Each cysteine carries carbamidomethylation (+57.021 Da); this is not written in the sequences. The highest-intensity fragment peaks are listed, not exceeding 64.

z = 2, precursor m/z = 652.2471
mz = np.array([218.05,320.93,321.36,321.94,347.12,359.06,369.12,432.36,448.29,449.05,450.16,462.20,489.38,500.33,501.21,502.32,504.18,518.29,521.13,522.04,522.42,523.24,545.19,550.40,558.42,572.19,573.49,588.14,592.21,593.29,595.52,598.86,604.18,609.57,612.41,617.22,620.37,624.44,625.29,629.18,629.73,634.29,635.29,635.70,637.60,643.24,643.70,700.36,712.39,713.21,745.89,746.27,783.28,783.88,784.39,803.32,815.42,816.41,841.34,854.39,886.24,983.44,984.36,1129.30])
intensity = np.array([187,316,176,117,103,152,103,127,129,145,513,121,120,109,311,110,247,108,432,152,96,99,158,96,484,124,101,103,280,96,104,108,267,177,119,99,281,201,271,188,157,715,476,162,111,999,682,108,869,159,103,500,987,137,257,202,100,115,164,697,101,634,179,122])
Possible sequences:
  CCEAASYDEAK (very high, 99%)
Monoisotopic mass: 1302.4857 Da; Mass error: -4.6 ppm; Bonds covered: 8 of 10; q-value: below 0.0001; From protein: Protein tyrosine phosphatase type IVA 3 (AB1Y20_004646, A0AB34IXL7); Precursor neutral mass: 1302.480 Da
Matched peaks: 218.05 (y2+) | 320.93 (b2+) | 347.12 (y3+) | 450.16 (b3+) | 462.20 (y4+) | 521.13 (b4+) | 522.04 (b4+ isotope) | 592.21 (b5+) | 593.29 (b5+ isotope) | 625.29 (y5+) | 643.24 (prec-H2O++) | 712.39 (y6+) | 713.21 (y6+ isotope) | 783.28 (y7+) | 854.39 (y8+) | 983.44 (y9+) | 984.36 (y9+ isotope)

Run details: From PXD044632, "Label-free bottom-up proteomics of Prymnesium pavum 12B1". The sample was obtained from Prymnesium parvum. Sample details: strain: 12B1; material: lyophilized cell pellet; extract: tryptic peptides (urea/SDS lysate). Digest: trypsin. Instrument: Orbitrap Fusion; fragmentation: CID. Fragment masses are of low resolution, good to about 0.5 m/z.